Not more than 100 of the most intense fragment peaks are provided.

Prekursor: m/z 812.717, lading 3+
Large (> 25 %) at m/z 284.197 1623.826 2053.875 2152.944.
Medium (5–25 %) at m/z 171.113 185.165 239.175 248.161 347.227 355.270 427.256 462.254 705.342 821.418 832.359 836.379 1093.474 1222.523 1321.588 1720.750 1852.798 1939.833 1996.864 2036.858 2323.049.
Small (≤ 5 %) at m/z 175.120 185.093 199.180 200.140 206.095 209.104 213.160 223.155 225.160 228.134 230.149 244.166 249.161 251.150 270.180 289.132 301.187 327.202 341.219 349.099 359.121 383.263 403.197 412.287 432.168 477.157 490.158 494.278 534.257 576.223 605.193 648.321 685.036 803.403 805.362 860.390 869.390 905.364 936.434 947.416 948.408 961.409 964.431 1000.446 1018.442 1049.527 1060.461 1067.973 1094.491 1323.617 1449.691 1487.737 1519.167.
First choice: IGLVGGSDQC[Carbamidomethyl]KVEEQMGGEDVTK (confidence 99%)
PTMs: carbamidomethylation on C10; Elemental formula: C99H166N28O39S2; Share of listed intensity explained: 74%; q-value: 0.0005; Organism: Nematostella vectensis; Precursor neutral mass: 2435.129 Da; Order not shown by the fragments: G18-E19, T22-K23
Assigned peaks: y2 (248.161), y3 (347.227), y4 (462.254), y6 (648.321), y7 (705.342), y8 (836.379), y9 (964.431), y10 (1093.474), y11 (1222.523), y12 (1321.588), y13 (1449.691), y14 2+ (805.362), y15 2+ (869.390), y16 (1852.798), y17 (1939.833), y18 (1996.864), y19 (2053.875), y20 (2152.944), y22 (2323.049), b2 (171.113), b3 (284.197), b4 (383.263), y2-H2O (230.149), y9-NH3 (947.416), y15-NH3 (1720.750), y15-H2O 2+ (860.390), y17-H2O 2+ (961.409), y19-NH3 (2036.858), y19-H2O 2+ (1018.442), y20-H2O 2+ (1067.973), a4 (355.270), LV-CO internal (185.165), LV internal (213.160), GLV internal (270.180), C[Carbamidomethyl]K internal (289.132), GLVG internal (327.202), GGED internal (359.121)

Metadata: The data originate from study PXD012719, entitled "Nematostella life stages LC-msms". The sample was obtained from Nematostella vectensis. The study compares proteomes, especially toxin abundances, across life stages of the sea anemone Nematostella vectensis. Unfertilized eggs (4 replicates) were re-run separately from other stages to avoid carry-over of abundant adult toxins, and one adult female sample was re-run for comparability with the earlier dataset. The proteins were cleaved with trypsin. MS/MS acquired on Q Exactive. Note that fragments of known charge are reported as if singly charged.